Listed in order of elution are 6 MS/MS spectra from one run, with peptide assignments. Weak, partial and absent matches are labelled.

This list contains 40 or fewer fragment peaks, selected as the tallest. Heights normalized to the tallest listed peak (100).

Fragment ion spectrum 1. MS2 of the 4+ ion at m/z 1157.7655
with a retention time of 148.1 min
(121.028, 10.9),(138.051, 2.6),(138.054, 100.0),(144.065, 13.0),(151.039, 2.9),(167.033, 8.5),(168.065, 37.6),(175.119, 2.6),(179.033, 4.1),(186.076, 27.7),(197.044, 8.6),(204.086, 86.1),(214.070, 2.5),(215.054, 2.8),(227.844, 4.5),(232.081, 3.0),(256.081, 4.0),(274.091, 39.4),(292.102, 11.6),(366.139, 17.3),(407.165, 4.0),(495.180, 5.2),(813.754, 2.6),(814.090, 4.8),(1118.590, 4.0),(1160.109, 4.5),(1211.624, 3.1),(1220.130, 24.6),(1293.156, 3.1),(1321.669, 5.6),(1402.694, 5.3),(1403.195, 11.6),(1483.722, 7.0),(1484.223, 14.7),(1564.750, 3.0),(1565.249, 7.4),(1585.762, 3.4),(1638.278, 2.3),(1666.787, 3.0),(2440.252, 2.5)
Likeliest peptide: none found

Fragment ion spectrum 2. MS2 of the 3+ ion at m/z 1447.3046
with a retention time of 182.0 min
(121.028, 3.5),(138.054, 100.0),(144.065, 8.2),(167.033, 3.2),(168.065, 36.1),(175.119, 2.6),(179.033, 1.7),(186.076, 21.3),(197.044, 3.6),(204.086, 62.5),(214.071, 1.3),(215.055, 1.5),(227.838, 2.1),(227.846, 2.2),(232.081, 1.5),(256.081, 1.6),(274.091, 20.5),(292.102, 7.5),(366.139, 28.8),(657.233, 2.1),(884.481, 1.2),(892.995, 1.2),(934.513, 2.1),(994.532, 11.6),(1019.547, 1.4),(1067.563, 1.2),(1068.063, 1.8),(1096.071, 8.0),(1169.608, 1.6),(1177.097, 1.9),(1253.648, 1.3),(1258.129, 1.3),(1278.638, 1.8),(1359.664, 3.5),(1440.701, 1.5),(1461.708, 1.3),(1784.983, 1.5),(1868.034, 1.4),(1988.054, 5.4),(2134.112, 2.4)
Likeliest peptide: [+304.2071]-N[+2553.9097]LSFSASGTQLSLR as its M+1 isotope
Match confidence: strong, 90%
Labelled peaks:
138.054 HexNAc fragment oxonium
144.065 HexNAc fragment oxonium
168.065 HexNAc-2H2O oxonium
175.119 y1
186.076 HexNAc-H2O oxonium
204.086 HexNAc oxonium
274.091 NeuAc-H2O oxonium
292.102 NeuAc oxonium
366.139 HexHexNAc oxonium
657.233 HexHexNAcNeuAc oxonium
892.995 Y0++
994.532 b7-NH3
1019.547 y10
1067.563 Y1+Fuc++
1068.063 Y1+Fuc++ isotope
1096.071 Y2++
1169.608 b9
1177.097 Y3++
1253.648 y12
1258.129 Y4++
1784.983 Y0
1988.054 Y1
2134.112 Y1+Fuc

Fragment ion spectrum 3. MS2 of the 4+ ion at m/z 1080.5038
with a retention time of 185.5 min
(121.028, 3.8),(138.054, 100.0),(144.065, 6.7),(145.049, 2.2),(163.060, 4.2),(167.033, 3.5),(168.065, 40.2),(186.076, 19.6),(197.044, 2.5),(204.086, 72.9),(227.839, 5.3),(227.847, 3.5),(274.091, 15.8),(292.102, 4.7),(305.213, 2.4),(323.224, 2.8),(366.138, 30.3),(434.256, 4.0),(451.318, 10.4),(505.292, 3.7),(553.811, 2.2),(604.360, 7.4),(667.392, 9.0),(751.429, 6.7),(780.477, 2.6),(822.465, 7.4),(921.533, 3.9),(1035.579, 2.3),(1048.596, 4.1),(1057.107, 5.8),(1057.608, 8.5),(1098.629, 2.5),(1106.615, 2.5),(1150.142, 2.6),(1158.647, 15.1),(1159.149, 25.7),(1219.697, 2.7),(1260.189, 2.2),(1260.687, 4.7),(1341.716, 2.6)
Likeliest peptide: [+304.2071]-EAVFAVNALNISEK[+304.2071] with an N-glycan of about 2206 Da, composition not settled
Match confidence: strong, 90%
Labelled peaks:
138.054 HexNAc fragment oxonium
144.065 HexNAc fragment oxonium
168.065 HexNAc-2H2O oxonium
186.076 HexNAc-H2O oxonium
204.086 HexNAc oxonium
274.091 NeuAc-H2O oxonium
292.102 NeuAc oxonium
305.213 cleaved tag
366.138 HexHexNAc oxonium
434.256 b1
451.318 y1
505.292 b2
604.360 b3
667.392 y3
751.429 b4
780.477 y4
822.465 b5
921.533 b6
1035.579 b7
1057.107 Y0++
1057.608 Y0++ isotope
1106.615 b8
1158.647 Y1++
1159.149 Y1++ isotope
1219.697 b9
1260.189 Y2++
1260.687 Y2++ isotope

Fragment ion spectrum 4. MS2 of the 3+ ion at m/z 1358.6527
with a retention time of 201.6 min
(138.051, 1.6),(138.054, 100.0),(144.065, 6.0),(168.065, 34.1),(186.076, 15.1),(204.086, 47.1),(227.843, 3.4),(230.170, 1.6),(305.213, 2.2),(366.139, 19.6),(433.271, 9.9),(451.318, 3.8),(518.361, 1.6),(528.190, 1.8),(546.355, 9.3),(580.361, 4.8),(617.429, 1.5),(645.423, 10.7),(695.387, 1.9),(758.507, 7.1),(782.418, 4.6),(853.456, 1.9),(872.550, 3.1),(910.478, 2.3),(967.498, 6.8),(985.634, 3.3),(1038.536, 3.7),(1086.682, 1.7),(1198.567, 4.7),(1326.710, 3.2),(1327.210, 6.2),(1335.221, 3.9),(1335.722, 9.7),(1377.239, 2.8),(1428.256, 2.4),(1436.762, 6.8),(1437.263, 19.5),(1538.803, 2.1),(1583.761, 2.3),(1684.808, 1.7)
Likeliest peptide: [+304.2071]-QLVLNLTGNTLC[+57.0215]AGGASDEK[+304.2071], glycosylated (about 1403 Da of glycan, composition uncertain), taking the precursor as the M+1 isotope peak
Match confidence: strong, 90%
Labelled peaks:
138.054 HexNAc fragment oxonium
144.065 HexNAc fragment oxonium
168.065 HexNAc-2H2O oxonium
186.076 HexNAc-H2O oxonium
204.086 HexNAc oxonium
305.213 cleaved tag
366.139 HexHexNAc oxonium
433.271 b1
451.318 y1
518.361 a2
528.190 Hex2HexNAc oxonium
546.355 b2
580.361 y2
617.429 a3
645.423 b3
695.387 y3
758.507 b4
782.418 y4
853.456 y5
872.550 b5
910.478 y6
967.498 y7
985.634 b6
1038.536 y8
1086.682 b7
1198.567 y9
1335.221 Y0++
1335.722 Y0++ isotope
1436.762 Y1++
1437.263 Y1++ isotope
1583.761 y13
1684.808 y14

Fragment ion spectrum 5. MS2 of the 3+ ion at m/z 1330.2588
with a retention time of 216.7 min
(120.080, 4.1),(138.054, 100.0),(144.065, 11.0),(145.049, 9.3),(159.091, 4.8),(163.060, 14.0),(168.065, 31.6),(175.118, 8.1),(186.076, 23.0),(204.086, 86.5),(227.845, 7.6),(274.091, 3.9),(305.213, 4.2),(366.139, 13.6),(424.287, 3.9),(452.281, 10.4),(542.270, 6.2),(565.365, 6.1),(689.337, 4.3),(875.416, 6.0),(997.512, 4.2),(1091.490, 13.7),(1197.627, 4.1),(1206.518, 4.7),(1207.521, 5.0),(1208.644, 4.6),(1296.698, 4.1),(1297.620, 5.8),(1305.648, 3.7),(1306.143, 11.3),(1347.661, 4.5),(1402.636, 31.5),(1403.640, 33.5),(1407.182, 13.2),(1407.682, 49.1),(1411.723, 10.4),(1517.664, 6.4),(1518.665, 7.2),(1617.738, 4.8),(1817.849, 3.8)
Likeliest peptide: [+304.2071]-FLNDSIVDPVDSEWFGFYR, glycosylated (about 1378 Da of glycan, composition uncertain)
Match confidence: strong, 90%
Labelled peaks:
120.080 imm(F)
138.054 HexNAc fragment oxonium
144.065 HexNAc fragment oxonium
159.091 imm(W)
168.065 HexNAc-2H2O oxonium
175.118 y1
186.076 HexNAc-H2O oxonium
204.086 HexNAc oxonium
305.213 cleaved tag
366.139 HexHexNAc oxonium
424.287 a1
452.281 b1
542.270 y4
565.365 b2
689.337 y5
875.416 y6
1091.490 y8
1206.518 y9
1207.521 y9 isotope
1208.644 b8
1305.648 Y0++
1306.143 Y0++ isotope
1402.636 y11
1403.640 y11 isotope
1407.182 Y1++
1517.664 y12
1518.665 y12 isotope

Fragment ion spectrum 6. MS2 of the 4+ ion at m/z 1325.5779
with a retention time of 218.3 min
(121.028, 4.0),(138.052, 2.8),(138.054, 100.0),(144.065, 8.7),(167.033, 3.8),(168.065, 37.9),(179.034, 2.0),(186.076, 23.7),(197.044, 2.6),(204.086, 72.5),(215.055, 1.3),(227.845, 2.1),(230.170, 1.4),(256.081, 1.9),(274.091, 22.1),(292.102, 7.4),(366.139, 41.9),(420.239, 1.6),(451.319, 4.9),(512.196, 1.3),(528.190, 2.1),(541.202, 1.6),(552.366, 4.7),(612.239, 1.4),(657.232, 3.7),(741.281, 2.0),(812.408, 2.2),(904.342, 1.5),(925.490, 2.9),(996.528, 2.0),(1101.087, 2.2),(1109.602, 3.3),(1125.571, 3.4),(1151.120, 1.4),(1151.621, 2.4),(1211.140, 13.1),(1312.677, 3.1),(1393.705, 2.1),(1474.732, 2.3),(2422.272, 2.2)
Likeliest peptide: [+304.2071]-DASSFLAEWQN[+3081.0947]ITK[+304.2071]
Match confidence: strong, 90%
Labelled peaks:
138.054 HexNAc fragment oxonium
144.065 HexNAc fragment oxonium
168.065 HexNAc-2H2O oxonium
186.076 HexNAc-H2O oxonium
204.086 HexNAc oxonium
274.091 NeuAc-H2O oxonium
292.102 NeuAc oxonium
366.139 HexHexNAc oxonium
420.239 b1
451.319 y1
512.196 HexHexNAcFuc oxonium
528.190 Hex2HexNAc oxonium
552.366 y2
657.232 HexHexNAcNeuAc oxonium
812.408 b5
925.490 b6
996.528 b7
1109.602 Y0++
1125.571 b8
1211.140 Y1++
1312.677 Y2++
1393.705 Y3++
1474.732 Y4++

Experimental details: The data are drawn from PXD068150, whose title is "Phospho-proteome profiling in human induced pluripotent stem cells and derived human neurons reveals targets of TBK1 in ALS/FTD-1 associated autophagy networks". The sample is from Homo sapiens. Recorded for this sample: method: TMTpro 18-plex, Orbitrap HCD MS2. Digestion protease: trypsin. Ion dissociation was performed by HCD.